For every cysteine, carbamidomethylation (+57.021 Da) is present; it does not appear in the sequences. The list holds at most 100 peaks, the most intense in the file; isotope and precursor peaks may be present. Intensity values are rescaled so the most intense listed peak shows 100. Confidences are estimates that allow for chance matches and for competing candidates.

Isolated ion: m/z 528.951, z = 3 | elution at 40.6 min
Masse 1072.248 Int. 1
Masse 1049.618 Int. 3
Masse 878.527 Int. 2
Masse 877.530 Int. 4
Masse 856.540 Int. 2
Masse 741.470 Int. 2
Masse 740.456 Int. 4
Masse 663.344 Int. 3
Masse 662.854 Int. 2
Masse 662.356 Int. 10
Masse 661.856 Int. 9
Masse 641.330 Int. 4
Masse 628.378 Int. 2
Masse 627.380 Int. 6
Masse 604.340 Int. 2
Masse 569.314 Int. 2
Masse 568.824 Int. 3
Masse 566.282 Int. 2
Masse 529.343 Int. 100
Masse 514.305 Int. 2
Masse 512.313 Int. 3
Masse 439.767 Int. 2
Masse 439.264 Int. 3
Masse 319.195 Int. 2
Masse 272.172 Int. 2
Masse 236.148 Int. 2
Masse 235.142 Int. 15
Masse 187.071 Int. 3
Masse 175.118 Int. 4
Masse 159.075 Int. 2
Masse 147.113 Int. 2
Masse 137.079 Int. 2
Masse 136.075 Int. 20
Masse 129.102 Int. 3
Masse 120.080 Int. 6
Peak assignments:
m/z 175.118: y1
m/z 272.172: y2
m/z 514.305: y4
m/z 627.380: y5
m/z 740.456: y6
m/z 877.530: y7
m/z 439.264: y7 2+
m/z 1049.618: y9
m/z 568.824: y10 2+
m/z 604.340: y11 2+
m/z 661.856: y12 2+
m/z 235.142: a2
m/z 159.075: int(AS)
m/z 187.071: int(DA)
m/z 136.075: imm(Y)
m/z 137.079: imm(Y) iso1
m/z 236.148: a2 iso1
m/z 439.767: y7 2+ iso1
m/z 628.378: y5 iso1
m/z 662.356: y12 2+ iso1
m/z 662.854: y12 2+ iso2
m/z 878.527: y7 iso1
Potential peptides: {"YVDASTAHILEIPR": "99%"}
Mods: none; Molecular formula: C71H113N19O22; Calculated mass: 1583.8308 Da; Intensity explained: 44%; Bonds covered: 10 of 13; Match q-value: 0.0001; Taxon: Caenorhabditis elegans; Precursor neutral mass: 1583.831 Da

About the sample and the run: Organism of origin: Caenorhabditis elegans. Sample details: material: embryos; treatment: heat stress (26 °C); extract: GFP-Trap immunoprecipitation. Digested with trypsin. Setup: Orbitrap Exploris 480, HCD.